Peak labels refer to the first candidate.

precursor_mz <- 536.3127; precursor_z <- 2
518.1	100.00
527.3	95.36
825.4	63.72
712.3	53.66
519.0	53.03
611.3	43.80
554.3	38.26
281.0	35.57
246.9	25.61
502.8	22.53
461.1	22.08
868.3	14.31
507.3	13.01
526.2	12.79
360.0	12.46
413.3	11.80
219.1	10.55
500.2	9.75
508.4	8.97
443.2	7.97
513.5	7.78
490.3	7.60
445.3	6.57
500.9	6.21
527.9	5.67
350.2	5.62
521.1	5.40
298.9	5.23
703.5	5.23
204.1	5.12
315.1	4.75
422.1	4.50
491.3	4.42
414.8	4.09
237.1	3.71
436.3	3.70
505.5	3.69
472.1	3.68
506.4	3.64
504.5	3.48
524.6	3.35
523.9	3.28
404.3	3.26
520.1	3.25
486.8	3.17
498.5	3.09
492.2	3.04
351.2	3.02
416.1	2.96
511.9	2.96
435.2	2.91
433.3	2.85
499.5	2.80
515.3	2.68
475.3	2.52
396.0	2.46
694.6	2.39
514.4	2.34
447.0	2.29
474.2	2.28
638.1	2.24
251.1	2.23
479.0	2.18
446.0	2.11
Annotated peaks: y2 +GK = 204.1; y6 = 554.3; y7 +G = 611.3; y8 +T = 712.3; y9 +L = 825.4; y9^2+ = 413.3; b2 +VF = 246.9; b4 +LT = 461.1; b5 +G = 518.1; b9 = 868.3; b4-H2O = 443.2; b5-H2O = 500.2; a2 = 219.1; y4 or b3 = 360.0; parent-H2O^2+ = 527.3
Likeliest peptide: VFLTGPPGVGK, very strong, 99%
Modifications: none
Molecular formula: C51H82N12O13
Error: -1.5 ppm
Bonds covered: 5 of 10
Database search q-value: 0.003
Protein: Cancer-related nucleoside-triphosphatase (NTPCR, Q9BSD7)
Position in protein: 5-15
Taxon: Homo sapiens
Termini: one end was not made by the enzyme
Order not fixed by the main ion series: V1-F2, P6-V9, G10-K11

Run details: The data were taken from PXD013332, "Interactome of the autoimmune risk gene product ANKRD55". The origin of the sample is Homo sapiens. Experimental condition: strain: HEK293; material: cells; genotype: overexpression of FLAG-ANKRD55 isoform 001; extract: total protein extract, FLAG immunoprecipitate; method: nanoLC-MS/MS, LTQ Orbitrap XL, DDA CID. Digest: trypsin. Fragmentation | CID. Expect fragment mass errors of up to 0.5 m/z.